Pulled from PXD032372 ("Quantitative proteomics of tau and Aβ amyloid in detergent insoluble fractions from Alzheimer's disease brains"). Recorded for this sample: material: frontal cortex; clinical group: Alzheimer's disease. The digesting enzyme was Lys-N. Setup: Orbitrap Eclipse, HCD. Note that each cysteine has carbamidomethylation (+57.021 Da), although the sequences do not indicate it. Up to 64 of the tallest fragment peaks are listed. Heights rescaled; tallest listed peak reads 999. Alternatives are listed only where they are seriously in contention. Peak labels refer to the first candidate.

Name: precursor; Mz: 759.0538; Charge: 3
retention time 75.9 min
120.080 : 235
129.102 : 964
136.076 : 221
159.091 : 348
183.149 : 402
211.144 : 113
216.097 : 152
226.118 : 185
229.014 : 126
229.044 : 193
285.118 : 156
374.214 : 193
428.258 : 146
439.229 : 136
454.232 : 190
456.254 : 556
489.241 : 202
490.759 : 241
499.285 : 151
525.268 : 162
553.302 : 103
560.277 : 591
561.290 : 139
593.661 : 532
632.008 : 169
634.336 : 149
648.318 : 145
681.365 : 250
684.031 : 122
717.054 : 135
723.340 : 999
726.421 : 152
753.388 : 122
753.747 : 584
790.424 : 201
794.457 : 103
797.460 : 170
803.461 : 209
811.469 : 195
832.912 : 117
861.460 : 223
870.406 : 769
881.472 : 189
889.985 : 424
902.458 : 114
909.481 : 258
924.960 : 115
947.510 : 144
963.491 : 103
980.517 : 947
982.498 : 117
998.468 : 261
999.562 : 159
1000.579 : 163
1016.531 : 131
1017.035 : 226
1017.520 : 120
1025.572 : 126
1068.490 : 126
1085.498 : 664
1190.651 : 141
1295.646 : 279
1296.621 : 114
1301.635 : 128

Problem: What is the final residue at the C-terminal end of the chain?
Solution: It is glutamine (Q).

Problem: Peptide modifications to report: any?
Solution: No, there is none to report.

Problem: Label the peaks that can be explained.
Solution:
- 374.214: y3 +RAQ
- 489.241: y4 +D
- 560.277: y5 +A
- 723.340: y6 +Y
- 870.406: y7 +F
- 998.468: y8 +Q
- 1085.498: y9 +S
- 1295.646: y11 +PI
- 648.318: y11++
- 456.254: b5
- 553.302: b6 +P
- 681.365: b7 +Q
- 794.457: b8 +L
- 909.481: b9 +D
- 980.517: b10 +A
- 490.759: b10++
- 1190.651: b12 +PI
- 226.118: b3-NH3
- 439.229: b5-NH3
- 963.491: b10-NH3
- 428.258: a5
- 753.388: p-NH3+++
- 183.149: internal PI-CO
- 211.144: internal PI
- 216.097: internal SQ
- 454.232: internal PQLD
- 525.268: internal PQLDA
- 120.080: immonium F
- 136.076: immonium Y

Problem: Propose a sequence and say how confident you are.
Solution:
#1 KGGNVPQLDAPISQFYADRAQ: secure